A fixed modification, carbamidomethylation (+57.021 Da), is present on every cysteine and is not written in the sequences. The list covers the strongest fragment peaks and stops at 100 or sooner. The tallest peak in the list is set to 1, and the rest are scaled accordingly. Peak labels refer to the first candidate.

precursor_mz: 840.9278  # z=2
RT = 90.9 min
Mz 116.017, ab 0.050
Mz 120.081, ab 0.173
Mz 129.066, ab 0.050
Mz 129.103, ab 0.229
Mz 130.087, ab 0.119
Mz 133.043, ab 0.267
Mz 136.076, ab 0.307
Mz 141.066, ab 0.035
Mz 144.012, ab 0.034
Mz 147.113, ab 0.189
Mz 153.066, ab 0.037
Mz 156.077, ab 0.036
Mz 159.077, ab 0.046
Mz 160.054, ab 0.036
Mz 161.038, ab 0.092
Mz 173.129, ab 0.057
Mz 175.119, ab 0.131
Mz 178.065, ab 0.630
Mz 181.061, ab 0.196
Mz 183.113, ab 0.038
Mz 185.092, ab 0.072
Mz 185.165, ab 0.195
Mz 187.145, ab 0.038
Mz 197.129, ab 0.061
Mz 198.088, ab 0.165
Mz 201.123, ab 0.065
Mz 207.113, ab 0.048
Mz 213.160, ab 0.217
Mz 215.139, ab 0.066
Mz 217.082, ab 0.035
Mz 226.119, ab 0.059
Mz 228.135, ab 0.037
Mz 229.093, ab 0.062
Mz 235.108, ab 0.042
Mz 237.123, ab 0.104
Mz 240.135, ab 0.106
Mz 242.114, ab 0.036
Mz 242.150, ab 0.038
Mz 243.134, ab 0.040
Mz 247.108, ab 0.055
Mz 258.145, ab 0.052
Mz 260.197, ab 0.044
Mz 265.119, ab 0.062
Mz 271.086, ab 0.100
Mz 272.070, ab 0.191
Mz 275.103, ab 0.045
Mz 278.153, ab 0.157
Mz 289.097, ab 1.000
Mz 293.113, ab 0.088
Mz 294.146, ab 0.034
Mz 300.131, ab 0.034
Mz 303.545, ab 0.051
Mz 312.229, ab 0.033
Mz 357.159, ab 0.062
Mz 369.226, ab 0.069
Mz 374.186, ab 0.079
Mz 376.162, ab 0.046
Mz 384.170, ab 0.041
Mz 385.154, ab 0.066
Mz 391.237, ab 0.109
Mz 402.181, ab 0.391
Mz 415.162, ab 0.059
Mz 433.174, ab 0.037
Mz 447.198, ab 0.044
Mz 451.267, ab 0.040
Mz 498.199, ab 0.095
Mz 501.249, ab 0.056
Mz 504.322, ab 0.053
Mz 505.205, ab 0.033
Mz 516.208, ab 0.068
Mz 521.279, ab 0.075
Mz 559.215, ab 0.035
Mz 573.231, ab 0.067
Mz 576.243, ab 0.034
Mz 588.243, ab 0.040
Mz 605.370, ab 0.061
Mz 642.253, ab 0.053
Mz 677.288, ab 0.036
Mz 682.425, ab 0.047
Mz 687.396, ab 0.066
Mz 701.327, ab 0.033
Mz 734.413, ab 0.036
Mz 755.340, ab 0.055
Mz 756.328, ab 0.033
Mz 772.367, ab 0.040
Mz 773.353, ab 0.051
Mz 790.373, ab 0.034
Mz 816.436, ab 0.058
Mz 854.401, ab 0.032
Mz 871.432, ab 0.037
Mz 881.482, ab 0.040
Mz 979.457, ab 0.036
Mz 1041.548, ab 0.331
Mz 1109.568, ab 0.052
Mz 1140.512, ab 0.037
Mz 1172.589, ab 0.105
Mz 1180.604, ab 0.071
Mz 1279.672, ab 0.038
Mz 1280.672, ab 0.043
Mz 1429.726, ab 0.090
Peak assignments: 289.10 (b2), 402.18 (b3), 133.04 (a1), 129.10 (y1-18), 272.07 (b2-17), 147.11 (y1), 120.08 (immonium F), 278.15 (y2), 130.09 (y1-17), 391.24 (y3), 271.09 (b2-18), 374.19 (a3), 1180.60 (y10), 385.15 (b3-17), 605.37 (y5), 501.25 (b4), 504.32 (y4), 1109.57 (y9), 376.16 (internal NNF), 447.20 (internal ANNF), 1280.67 (y11 isotope), 384.17 (b3-18), 881.48 (y7), 1279.67 (y11), 734.41 (y6), 300.13 (internal ANN), 505.21 (internal NNFE)
Proposed sequence: CQIVANNFETIIMK
Certainty: firm, 99%
Modified residues: only the fixed ones
Monoisotopic mass: 1679.8375 Da
Share of listed intensity explained: 40%
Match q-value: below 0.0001
Observed mass: 1679.841 Da
Order not fixed by the main ion series: C1-Q2

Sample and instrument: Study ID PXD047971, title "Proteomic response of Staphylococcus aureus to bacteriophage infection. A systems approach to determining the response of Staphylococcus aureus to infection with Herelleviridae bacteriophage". The sample originates from Staphylococcus aureus. Recorded for this sample: strain: SA191REV (sequence type 239); material: cells; medium: LB. Peptides were generated by digestion with trypsin. What were the spectra measured on? Q Exactive HF.